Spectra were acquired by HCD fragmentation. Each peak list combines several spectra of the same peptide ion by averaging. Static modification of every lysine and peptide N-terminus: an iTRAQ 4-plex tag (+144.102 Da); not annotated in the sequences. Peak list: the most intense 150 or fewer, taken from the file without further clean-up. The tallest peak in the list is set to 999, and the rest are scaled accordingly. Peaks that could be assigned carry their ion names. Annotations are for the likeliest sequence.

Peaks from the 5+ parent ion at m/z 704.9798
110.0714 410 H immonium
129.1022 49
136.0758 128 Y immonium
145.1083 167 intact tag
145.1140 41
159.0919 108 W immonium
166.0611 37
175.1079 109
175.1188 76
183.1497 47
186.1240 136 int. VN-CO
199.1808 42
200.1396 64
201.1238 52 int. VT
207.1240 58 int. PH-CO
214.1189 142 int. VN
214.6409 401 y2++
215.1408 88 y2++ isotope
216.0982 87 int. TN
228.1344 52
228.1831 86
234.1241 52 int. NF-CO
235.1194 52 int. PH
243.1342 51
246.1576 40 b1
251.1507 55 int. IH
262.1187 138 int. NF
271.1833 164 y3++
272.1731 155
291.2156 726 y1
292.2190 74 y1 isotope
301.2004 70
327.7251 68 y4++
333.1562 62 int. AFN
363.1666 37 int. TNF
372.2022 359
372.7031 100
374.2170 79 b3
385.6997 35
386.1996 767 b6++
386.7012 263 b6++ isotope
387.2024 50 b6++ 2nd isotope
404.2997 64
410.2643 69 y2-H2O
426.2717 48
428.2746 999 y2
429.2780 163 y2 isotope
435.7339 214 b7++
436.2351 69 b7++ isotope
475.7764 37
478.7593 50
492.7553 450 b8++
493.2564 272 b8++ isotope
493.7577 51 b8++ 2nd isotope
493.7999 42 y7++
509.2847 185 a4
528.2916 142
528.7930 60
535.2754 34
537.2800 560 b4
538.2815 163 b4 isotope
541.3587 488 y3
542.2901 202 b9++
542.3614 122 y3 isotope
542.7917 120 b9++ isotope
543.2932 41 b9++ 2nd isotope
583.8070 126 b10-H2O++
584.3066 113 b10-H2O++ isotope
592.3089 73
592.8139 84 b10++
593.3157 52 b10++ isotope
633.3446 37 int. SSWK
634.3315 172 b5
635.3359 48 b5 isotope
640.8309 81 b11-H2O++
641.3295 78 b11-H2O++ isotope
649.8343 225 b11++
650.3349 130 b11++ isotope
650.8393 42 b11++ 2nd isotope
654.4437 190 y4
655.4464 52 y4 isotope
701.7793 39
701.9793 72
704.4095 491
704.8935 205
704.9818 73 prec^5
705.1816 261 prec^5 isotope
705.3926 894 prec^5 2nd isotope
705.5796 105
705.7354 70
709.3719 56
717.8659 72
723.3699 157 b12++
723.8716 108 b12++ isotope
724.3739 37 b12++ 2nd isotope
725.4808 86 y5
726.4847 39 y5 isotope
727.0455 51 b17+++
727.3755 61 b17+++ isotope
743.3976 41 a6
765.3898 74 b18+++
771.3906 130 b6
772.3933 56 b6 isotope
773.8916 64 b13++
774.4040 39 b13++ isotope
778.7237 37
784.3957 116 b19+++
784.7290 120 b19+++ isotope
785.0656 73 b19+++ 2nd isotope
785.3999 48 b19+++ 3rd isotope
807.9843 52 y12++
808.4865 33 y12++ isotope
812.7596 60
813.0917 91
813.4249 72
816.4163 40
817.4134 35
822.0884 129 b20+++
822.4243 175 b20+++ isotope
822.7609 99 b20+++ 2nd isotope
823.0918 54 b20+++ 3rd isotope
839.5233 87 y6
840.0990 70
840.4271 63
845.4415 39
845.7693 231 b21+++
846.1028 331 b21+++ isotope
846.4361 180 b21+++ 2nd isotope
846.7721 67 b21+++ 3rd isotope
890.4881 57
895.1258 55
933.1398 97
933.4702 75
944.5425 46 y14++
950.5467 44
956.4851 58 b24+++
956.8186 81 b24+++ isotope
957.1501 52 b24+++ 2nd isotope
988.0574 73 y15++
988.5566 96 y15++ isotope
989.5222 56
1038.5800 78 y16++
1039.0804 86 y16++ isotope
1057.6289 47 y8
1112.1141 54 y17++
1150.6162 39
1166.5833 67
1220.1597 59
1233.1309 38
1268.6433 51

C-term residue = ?
K = lysine.

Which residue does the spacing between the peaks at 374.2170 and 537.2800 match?
A gap of 163.0630 fits tyrosine (Y), residue mass 163.0633.

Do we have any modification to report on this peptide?
None to report.

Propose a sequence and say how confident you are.
TAGYPHVNVTNFTSSWKDGLAFNALIHK
Estimated confidence: 0.99

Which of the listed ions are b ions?
b1, b3, b4, b5, b6, b7, b8, b9, b10, b11, b12, b13, b17, b18, b19, b20, b21 and b24.

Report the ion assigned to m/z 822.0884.
Peak at m/z 822.0884, assigned b20+++: the first 20 residues (TAGYPHVNVTNFTSSWKDGL), charge 3+.

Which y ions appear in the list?
y1, y2, y3, y4, y5, y6, y7, y8, y12, y14, y15, y16 and y17.